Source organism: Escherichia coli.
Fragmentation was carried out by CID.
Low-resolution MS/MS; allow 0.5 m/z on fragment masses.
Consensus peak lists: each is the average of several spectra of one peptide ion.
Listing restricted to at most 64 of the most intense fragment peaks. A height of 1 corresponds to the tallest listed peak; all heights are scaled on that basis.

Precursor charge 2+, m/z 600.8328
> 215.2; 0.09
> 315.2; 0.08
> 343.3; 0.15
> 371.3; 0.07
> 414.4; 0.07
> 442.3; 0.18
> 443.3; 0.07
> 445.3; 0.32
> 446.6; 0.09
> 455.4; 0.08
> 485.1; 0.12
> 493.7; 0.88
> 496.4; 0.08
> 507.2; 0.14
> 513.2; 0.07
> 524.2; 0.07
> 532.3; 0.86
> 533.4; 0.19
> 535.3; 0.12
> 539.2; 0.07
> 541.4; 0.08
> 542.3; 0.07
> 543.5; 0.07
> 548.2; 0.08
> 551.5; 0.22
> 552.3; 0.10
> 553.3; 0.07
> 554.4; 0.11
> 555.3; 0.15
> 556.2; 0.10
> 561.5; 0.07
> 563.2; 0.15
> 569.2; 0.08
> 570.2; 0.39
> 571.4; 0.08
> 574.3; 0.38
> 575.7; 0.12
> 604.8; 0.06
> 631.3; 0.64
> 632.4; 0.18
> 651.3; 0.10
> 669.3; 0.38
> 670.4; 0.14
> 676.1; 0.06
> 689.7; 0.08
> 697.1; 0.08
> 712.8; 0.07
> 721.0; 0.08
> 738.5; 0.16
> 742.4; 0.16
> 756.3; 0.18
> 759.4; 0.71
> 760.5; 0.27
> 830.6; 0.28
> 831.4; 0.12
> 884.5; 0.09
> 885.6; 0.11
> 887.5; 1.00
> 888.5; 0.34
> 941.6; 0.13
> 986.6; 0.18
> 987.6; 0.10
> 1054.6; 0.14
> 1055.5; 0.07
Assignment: VDVGAQVSGQLK, 0.99
PTMs: none | Calculated monoisotopic mass: 1199.6510 Da | Share of listed intensity explained: 72% | Bond coverage: 10 of 11 | Protein: Macrolide export protein MacA (macA, P75830) | Residues: 62-73 | Organism: Escherichia coli
Fragment assignments:
887.5  y9
493.7  y10^2
532.3  y5
759.4  y7
631.3  y6
570.2  b6
669.3  b7
888.5  y9 iso1
445.3  y4
830.6  y8
760.5  y7 iso1
551.5  y11^2
533.4  y5 iso1
986.6  y10
756.3  b8
442.3  b5
632.4  y6 iso1
738.5  b8-H2O
742.4  y7-NH3
343.3  a4
1054.6  b11
670.4  b7 iso1
941.6  b10
831.4  y8 iso1
987.6  y10 iso1
651.3  b7-H2O
215.2  b2
443.3  b5 iso1
1055.5  b11 iso1
414.4  a5